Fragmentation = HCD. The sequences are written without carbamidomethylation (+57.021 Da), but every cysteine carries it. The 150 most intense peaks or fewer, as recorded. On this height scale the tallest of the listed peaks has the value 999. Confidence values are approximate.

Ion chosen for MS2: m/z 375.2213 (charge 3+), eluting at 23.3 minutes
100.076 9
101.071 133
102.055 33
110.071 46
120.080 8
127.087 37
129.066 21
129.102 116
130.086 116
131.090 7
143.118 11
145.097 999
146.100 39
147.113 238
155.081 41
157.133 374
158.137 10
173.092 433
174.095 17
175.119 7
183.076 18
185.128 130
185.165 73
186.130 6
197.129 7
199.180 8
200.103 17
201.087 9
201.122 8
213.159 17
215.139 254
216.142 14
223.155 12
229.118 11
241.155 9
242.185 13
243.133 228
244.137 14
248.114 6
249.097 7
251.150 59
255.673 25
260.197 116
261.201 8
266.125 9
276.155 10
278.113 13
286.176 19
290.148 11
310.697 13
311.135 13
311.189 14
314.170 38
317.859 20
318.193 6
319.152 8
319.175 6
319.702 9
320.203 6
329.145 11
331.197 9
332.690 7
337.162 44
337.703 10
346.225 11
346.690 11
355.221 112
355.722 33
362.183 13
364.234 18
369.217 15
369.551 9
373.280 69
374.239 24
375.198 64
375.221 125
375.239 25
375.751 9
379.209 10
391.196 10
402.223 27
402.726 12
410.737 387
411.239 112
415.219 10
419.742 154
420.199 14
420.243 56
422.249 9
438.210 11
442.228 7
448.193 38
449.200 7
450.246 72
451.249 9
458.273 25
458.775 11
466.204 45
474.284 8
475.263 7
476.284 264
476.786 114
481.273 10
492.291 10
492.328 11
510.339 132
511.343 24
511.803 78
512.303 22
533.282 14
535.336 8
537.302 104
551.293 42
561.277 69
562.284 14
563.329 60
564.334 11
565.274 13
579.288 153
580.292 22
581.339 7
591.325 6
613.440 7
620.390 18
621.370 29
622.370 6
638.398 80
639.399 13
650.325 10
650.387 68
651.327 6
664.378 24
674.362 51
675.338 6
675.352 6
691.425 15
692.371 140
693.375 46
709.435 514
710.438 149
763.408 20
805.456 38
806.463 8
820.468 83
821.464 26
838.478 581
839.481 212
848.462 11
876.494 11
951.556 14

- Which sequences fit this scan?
  TAIEAQHLLK [very strong]

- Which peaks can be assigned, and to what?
  * 147.113 = y1 +K
* 260.197 = y2 +L
* 373.280 = y3 +L
* 510.339 = y4 +H
* 255.673 = y4(2+)
* 638.398 = y5 +Q
* 319.702 = y5(2+)
* 709.435 = y6 +A
* 355.221 = y6(2+)
* 838.478 = y7 +E
* 419.742 = y7(2+)
* 951.556 = y8 +I
* 476.284 = y8(2+)
* 317.859 = y8(3+)
* 511.803 = y9(2+) +A
* 173.092 = b2 +TA
* 286.176 = b3 +I
* 415.219 = b4 +E
* 129.102 = y1-H2O
* 130.086 = y1-NH3
* 242.185 = y2-H2O
* 492.328 = y4-H2O
* 621.370 = y5-NH3
* 311.189 = y5-NH3(2+)
* 820.468 = y7-H2O
* 410.737 = y7-H2O(2+)
* 155.081 = b2-H2O
* 145.097 = a2
* 369.217 = precursor-H2O(3+)
* 375.221 = precursor(3+)
* 157.133 = int AI-CO
* 183.076 = int EA-H2O
* 185.128 = int AI
* 200.103 = int AQ
* 201.087 = int EA
* 215.139 = int IE-CO
* 223.155 = int HL-CO
* 243.133 = int IE
* 251.150 = int HL
* 266.125 = int QH
* 311.135 = int EAQ-H2O
* 314.170 = int AIE
* 329.145 = int EAQ
* 337.162 = int AQH
* 364.234 = int HLL
* 379.209 = int QHL
* 442.228 = int IEAQ
* 450.246 = int AQHL
* 466.204 = int EAQH
* 492.291 = int QHLL
* 101.071 = Q immonium
* 102.055 = E immonium
* 110.071 = H immonium
* 131.090 = y1-NH3 M+1
* 146.100 = a2 M+1
* 158.137 = int AI-CO M+1
* 174.095 = b2 M+1
* 186.130 = int AI M+1
* 216.142 = int IE-CO M+1
* 244.137 = int IE M+1
* 261.201 = y2 M+1
* 318.193 = y8(3+) M+1
* 320.203 = y5(2+) M+1
* 355.722 = y6(2+) M+1
* 369.551 = precursor-H2O(3+) M+1
* 411.239 = y7-H2O(2+) M+1
* 420.243 = y7(2+) M+1
* 451.249 = int AQHL M+1
* 476.786 = y8(2+) M+1
* 511.343 = y4 M+1
* 512.303 = y9(2+) M+1
* 622.370 = y5-NH3 M+1
* 639.399 = y5 M+1
* 710.438 = y6 M+1
* 821.464 = y7-H2O M+1
* 839.481 = y7 M+1